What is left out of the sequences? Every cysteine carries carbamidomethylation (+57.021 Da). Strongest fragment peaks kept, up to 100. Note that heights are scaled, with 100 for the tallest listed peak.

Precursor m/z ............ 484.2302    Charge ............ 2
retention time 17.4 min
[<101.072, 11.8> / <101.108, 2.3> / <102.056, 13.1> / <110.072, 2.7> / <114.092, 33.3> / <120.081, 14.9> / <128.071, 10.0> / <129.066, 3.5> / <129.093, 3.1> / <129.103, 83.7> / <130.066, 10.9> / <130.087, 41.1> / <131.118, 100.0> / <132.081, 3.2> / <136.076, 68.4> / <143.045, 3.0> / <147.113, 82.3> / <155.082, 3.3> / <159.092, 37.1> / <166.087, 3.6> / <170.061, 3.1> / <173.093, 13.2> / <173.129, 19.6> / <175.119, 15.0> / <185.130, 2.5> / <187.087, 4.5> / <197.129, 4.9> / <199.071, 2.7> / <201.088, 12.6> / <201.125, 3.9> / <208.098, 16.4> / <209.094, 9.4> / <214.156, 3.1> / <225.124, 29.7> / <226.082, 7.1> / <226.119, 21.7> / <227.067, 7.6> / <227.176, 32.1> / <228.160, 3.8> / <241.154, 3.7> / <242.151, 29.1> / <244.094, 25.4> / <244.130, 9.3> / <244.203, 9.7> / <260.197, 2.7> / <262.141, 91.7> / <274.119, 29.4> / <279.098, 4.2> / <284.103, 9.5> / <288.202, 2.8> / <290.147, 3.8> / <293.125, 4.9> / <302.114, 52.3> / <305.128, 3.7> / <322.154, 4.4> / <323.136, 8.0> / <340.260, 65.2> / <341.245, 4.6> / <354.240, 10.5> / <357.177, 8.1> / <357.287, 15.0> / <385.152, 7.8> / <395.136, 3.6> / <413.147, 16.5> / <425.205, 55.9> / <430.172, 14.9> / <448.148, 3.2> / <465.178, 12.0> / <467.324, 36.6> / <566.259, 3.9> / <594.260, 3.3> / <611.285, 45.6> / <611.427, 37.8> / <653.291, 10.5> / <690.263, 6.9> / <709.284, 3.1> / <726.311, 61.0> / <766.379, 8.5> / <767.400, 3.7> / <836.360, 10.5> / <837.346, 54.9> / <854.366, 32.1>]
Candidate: IQDWYDK
Confidence: confident
Lower-ranked matches: -
PTMs: none
Explained intensity: 57%
Backbone bonds with an ion: 6 of 6
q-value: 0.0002
Protein: Keratin, type I cytoskeletal 9 (KRT9, P35527)
Location: 185-191
Order not shown by the fragments: none
What each peak is: y2 262.141 | y1-H2O 129.103 | y1 147.113 | imm. Y 136.076 | y5 726.311 | y3 425.205 | y6-NH3 837.346 | int(DW) 302.114 | y4 611.285 | y1-NH3 130.087 | imm. W 159.092 | y6 854.366 | b2-NH3 225.124 | int(DW-CO) 274.119 | b2 242.151 | int(QD) 244.094 | int(QDW) 430.172 | int(DWY) 465.178 | imm. Q 101.072 | y6-H2O 836.360 | y2-H2O 244.130 | b3 357.177 | int(YD) 279.098 | y4-NH3 594.260 | y5-NH3 709.284 | a2 214.156 | imm. K 101.108

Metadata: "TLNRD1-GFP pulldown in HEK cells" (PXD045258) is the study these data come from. Organism of origin: Homo sapiens. Experimental condition: strain: HEK293T; material: cell lysate; genotype: transient expression of GFP; treatment: GFP bait (control); medium: DMEM with 10% fetal bovine serum; extract: GFP-Trap pulldown. The enzyme used for digestion was trypsin. Tandem mass spectra were obtained on Orbitrap Fusion Lumos by means of HCD fragmentation.